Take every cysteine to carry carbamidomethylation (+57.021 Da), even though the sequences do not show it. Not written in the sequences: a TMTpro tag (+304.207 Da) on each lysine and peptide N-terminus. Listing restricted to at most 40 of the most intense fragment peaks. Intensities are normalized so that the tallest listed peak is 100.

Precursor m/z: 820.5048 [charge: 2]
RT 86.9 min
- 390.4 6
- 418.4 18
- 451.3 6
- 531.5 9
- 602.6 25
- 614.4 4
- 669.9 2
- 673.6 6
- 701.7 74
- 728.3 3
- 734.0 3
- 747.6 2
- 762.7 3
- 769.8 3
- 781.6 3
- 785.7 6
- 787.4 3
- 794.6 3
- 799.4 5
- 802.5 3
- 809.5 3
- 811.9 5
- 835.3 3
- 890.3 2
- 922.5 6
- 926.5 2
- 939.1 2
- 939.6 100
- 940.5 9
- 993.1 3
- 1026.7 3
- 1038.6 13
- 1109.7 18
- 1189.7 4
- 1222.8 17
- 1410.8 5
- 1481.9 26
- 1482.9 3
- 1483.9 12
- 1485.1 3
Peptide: LLAVPNNYK (very high, 99%)
Modifications: only the fixed ones | Chemical formula: C64[13C]14H128N14[15N]4O19 | Precursor mass error: -0.2 ppm | Intensity explained: 75% | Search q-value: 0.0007 | Source protein: Phosphoserine aminotransferase (Psat1, Q99K85) | Species: Mus musculus | Cleavage: one end was not made by the enzyme
Annotation: [(390.4, "a1"), (418.4, "b1"), (451.3, "y1"), (531.5, "b2"), (602.6, "b3"), (614.4, "y2"), (673.6, "a4"), (701.7, "b4"), (728.3, "y3"), (922.5, "y5-NH3"), (939.6, "y5"), (940.5, "y5 isotope"), (1026.7, "b7"), (1038.6, "y6"), (1109.7, "y7"), (1189.7, "b8"), (1222.8, "y8")]

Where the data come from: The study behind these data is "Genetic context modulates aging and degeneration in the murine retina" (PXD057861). Source organism: Mus musculus. Protease for the digest: trypsin. Recorded with CID fragmentation (instrument: Orbitrap Eclipse). Fragment tolerance: 0.5 m/z.